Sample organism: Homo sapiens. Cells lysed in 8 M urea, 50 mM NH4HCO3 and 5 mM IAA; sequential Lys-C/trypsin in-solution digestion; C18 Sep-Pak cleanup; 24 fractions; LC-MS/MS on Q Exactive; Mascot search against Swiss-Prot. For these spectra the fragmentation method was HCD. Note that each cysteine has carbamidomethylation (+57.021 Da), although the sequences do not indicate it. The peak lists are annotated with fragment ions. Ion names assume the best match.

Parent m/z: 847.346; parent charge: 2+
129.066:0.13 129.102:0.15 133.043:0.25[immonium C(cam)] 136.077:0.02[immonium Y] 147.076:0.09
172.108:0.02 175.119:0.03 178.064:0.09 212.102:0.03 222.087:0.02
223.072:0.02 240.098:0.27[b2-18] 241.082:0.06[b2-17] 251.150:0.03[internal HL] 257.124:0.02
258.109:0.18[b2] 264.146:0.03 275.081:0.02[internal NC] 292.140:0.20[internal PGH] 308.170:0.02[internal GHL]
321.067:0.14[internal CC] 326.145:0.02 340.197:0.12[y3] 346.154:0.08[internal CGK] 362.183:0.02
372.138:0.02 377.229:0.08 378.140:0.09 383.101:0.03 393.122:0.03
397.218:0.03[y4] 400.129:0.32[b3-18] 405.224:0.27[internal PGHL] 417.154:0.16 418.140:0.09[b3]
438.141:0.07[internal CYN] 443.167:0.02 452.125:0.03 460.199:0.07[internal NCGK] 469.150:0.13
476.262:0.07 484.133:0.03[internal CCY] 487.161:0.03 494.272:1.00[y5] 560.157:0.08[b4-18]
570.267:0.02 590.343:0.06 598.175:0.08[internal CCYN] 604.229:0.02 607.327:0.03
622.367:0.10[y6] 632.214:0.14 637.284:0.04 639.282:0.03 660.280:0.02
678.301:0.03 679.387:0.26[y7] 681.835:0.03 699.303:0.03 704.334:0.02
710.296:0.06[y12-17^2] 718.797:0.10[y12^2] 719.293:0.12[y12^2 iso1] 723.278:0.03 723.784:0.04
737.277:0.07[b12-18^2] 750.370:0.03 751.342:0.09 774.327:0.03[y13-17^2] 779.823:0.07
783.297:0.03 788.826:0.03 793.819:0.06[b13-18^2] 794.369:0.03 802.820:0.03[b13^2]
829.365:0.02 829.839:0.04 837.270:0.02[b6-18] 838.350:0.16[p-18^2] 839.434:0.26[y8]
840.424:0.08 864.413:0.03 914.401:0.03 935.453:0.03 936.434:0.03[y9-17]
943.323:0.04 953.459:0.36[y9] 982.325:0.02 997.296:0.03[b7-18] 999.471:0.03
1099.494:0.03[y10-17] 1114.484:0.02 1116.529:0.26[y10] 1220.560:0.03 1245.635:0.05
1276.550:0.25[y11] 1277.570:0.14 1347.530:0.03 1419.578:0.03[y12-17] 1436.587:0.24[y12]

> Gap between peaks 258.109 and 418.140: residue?
The gap amounts to 160.031; the matching residue is cysteine (C) with carbamidomethylation at residue mass 160.031.

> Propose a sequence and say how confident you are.
EQCCYNCGKPGHLA
Estimated confidence: 99%